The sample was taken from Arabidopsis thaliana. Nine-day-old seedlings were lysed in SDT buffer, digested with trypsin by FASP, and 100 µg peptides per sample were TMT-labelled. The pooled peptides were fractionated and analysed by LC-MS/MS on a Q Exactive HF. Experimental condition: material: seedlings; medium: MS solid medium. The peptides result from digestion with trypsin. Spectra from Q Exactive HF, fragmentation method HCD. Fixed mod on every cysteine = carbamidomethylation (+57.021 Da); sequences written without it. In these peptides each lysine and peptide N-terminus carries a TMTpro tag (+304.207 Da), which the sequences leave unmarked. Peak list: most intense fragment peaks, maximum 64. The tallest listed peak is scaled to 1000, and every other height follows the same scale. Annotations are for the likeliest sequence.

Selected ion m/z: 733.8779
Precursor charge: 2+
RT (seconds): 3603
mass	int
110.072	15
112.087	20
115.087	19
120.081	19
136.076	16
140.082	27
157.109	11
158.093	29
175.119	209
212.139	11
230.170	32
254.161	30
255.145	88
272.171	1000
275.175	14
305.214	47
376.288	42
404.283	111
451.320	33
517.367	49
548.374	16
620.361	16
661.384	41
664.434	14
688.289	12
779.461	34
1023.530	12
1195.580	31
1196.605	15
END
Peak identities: [(175.119, "y1"), (272.171, "y2"), (688.289, "y6"), (404.283, "b1"), (517.367, "b2"), (664.434, "b3"), (779.461, "b4"), (1023.530, "b6"), (1195.580, "b8"), (157.109, "y1-H2O"), (158.093, "y1-NH3"), (254.161, "y2-H2O"), (255.145, "y2-NH3"), (376.288, "a1"), (112.087, "immonium R-NH3"), (120.081, "immonium F"), (305.214, "tag ion")]
Best match: VLFDEDGDPR
Posterior probability: 99%
Mods: only the fixed ones; Monoisotopic mass: 1465.7374 Da; Intensity explained: 87%; Cleavages seen: 7 of 9; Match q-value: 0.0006; Precursor neutral mass: 1465.741 Da; Stretches of unproven order: E5-D6, G7-D8